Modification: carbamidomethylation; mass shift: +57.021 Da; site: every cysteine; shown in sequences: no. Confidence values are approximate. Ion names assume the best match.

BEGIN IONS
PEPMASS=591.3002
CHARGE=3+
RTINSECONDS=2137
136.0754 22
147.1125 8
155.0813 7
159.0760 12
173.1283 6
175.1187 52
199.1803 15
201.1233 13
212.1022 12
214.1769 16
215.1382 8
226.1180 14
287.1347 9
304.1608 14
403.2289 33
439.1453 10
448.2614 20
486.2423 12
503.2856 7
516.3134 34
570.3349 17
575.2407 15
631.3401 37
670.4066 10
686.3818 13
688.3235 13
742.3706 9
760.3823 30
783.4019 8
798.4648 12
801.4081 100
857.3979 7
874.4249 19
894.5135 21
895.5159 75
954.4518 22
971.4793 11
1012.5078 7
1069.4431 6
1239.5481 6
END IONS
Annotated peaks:
m/z 175.1187: y1 +R
m/z 304.1608: y2 +E
m/z 403.2289: y3 +V
m/z 516.3134: y4 +I
m/z 631.3401: y5 +D
m/z 760.3823: y6 +E
m/z 874.4249: y7 +N
m/z 971.4793: y8 +P
m/z 486.2423: y8^2
m/z 686.3818: b6
m/z 801.4081: b7 +D
m/z 1012.5078: b9 +PN
m/z 287.1347: y2-17
m/z 742.3706: y6-18
m/z 857.3979: y7-17
m/z 954.4518: y8-17
m/z 783.4019: b7-18
m/z 1239.5481: b11-17
m/z 199.1803: a2
m/z 212.1022: int. PN
Putative IDs:
  IIRSSEDPNEDIVER (confidence 0.99)
Modifications: none
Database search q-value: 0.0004
Measured neutral mass: 1770.879 Da
Order taken from the database: I1-E6

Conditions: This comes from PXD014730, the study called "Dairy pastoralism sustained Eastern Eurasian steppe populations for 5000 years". Recorded for this sample: organism: Homo sapiens (ancient); material: dental calculus; extract: demineralized, SP3 protein extraction. Digestion of the proteins employed trypsin. The mass spectrometer was Q Exactive.